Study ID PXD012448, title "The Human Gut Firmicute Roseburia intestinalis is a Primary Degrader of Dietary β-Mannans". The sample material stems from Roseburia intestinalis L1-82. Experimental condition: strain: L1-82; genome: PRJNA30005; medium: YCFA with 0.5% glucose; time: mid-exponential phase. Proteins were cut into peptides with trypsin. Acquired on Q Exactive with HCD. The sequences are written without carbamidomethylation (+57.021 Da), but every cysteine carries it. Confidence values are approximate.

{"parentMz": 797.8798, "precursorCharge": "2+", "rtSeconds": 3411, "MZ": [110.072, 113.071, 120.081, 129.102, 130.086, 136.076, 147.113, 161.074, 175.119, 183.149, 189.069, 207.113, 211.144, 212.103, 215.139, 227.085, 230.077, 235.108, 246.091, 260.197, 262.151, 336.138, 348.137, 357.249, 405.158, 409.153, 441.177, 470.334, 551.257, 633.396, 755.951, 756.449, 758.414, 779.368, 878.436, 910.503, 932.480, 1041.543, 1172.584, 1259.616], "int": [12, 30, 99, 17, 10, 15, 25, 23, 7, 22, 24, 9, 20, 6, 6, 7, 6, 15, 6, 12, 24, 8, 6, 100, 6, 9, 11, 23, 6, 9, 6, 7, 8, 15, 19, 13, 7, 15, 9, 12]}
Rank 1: GMFSMMNYYLPLK, probability 99%
PTMs: none
Chemical formula: C74H111N15O18S3
Precursor mass error: +3.6 ppm
Matched intensity: 75%
Backbone bonds with an ion: 10 of 12
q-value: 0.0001
Species: Roseburia intestinalis
Measured neutral mass: 1593.745 Da
Fragment matches:
y1	147.113
y2	260.197
y3	357.249
y4	470.334
y5	633.396
y7	910.503
y8	1041.543
y9	1172.584
y10	1259.616
b2	189.069
b3	336.138
y1-H2O	129.102
y1-NH3	130.086
b4-H2O	405.158
a2	161.074
int. LP-CO	183.149
int. FS-CO	207.113
int. LP	211.144
int. FS	235.108
int. MN	246.091
int. MNY	409.153
int. NYY	441.177
imm F	120.081
imm Y	136.076